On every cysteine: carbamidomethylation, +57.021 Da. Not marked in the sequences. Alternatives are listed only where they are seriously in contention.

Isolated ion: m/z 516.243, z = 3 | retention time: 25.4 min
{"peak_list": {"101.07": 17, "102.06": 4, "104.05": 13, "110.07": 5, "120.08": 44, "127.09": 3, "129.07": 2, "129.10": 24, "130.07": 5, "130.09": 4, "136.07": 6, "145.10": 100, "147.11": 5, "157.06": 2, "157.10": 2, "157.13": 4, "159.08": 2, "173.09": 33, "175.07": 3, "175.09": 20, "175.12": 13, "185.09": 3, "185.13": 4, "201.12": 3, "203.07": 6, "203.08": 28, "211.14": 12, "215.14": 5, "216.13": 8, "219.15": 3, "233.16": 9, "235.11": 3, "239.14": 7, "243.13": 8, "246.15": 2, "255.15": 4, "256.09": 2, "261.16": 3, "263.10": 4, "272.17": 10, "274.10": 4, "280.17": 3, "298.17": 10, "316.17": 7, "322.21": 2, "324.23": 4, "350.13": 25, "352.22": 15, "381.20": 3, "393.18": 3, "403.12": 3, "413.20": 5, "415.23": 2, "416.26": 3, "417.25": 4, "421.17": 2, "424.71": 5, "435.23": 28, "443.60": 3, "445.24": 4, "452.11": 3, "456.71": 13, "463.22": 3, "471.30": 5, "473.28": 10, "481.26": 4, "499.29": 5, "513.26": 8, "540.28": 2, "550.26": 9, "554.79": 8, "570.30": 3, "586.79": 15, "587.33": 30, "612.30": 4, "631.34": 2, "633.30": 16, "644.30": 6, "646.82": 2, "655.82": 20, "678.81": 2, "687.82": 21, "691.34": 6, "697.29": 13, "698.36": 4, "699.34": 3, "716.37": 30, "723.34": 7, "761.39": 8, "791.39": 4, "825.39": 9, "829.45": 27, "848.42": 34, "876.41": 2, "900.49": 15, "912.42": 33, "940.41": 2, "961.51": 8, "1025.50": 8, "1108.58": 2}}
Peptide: TASDFISKM[+15.9949]DYPR
Probability correct: 99%
Next best: none
Elemental formula: C67H103N17O23S; Theoretical neutral mass: 1545.7133 Da; Backbone bonds with an ion: 12 of 12; Source protein: Gelsolin (GSN, Q3SX14); Measured neutral mass: 1545.707 Da; Order taken from the database: none
Explained peaks:
104.05 imm(M)
120.08 imm(F)
136.07 imm(Y)
145.10 a2
159.08 int(AS)
173.09 b2
175.07 int(SD-CO)
175.12 y1
201.12 int(IS)
203.07 int(SD)
216.13 int(SK)
233.16 int(FI-CO)
235.11 int(DF-CO)
255.15 y2-NH3
256.09 int(ASD-H2O)
261.16 int(FI)
263.10 int(DF)
272.17 y2
274.10 int(ASD)
350.13 int(SDF)
381.20 y6-CH4SO++
413.20 y6++
421.17 int(ASDF)
424.71 y7-CH4SO++
435.23 y3
456.71 y7++
463.22 int(SDFI)
481.26 y8-CH4SO++
513.26 y8++
550.26 y4
554.79 y9-CH4SO++
586.79 y9++
612.30 y10-CH4SO++
633.30 y5-CH4SO
644.30 y10++
655.82 y11-CH4SO++
678.81 y11-H2O++
687.82 y11++
691.34 y12-CH4SO++
697.29 y5
723.34 y12++
761.39 y6-CH4SO
825.39 y6
848.42 y7-CH4SO
912.42 y7
961.51 y8-CH4SO
1025.50 y8
1108.58 y9-CH4SO
Apparently also in the isolation window: MALENGGLAR (2+), giving b2 203.08, y2 246.15, b3 316.17, y4 416.26, y5 473.28, y6 587.33, y7 716.37, y8 829.45, y9 900.49

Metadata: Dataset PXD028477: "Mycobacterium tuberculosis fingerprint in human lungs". The study covers Homo sapiens and Mycobacterium tuberculosis H37Rv. Sample conditions: material: exhaled breath condensate; extract: total protein, trypsin digest. Protease for the digest: trypsin. Acquisition instrument: Q Exactive HF-X.